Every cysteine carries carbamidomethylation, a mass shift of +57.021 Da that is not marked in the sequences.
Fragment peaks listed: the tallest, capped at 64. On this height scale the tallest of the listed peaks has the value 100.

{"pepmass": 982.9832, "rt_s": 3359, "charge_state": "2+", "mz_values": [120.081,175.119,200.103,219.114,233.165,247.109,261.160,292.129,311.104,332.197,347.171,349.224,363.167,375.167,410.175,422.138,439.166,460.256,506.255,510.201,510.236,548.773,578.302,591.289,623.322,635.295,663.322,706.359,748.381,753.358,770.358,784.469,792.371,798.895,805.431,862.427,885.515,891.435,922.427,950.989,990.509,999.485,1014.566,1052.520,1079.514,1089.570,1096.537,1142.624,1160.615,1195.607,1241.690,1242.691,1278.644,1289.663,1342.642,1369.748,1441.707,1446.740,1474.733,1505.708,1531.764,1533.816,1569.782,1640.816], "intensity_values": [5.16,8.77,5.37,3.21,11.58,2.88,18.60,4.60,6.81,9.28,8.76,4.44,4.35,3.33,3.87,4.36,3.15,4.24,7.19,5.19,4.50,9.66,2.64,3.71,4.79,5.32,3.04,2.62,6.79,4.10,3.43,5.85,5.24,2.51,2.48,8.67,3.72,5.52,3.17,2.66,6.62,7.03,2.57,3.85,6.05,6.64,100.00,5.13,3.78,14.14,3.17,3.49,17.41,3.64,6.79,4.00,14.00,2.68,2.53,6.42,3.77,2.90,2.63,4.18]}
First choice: IFAQYM(ox)VPHNLETTER
Certainty: 99%
Modified residues: oxidation on M6 | Elemental formula: C87H133N23O27S | Theoretical neutral mass: 1963.9462 Da | Intensity explained: 75% | Taxon: Homo sapiens | Precursor neutral mass: 1963.952 Da
Ions assigned: 175.119 y1, 506.255 y4, 635.295 y5, 748.381 y6, 862.427 y7, 999.485 y8, 1096.537 y9, 548.773 y9^2, 1195.607 y10, 1342.642 y11, 1505.708 y12, 753.358 y12^2, 261.160 b2, 332.197 b3, 460.256 b4, 623.322 b5, 770.358 b6, 1079.514 y9-17, 1278.644 y11-64, 1441.707 y12-64, 706.359 b6-64, 233.165 a2, 200.103 internal-AQ, 219.114 internal-FA, 247.109 internal-M(ox)V, 292.129 internal-QY, 311.104 internal-YM(ox), 347.171 internal-FAQ, 363.167 internal-AQY, 410.175 internal-YM(ox)V, 439.166 internal-QYM(ox), 510.201 internal-AQYM(ox), 510.236 internal-FAQY, 591.289 internal-PHNLE, 120.081 immonium F

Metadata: Taxonomy: Homo sapiens. Sample details: clinical group: histologically normal; time: adult; material: natural killer cells; extract: SDS-PAGE gel protein fractionation; method: gel fractionation, LTQ Orbitrap Elite; fraction: 05. Proteolytic enzyme: trypsin. Fragmentation type: HCD.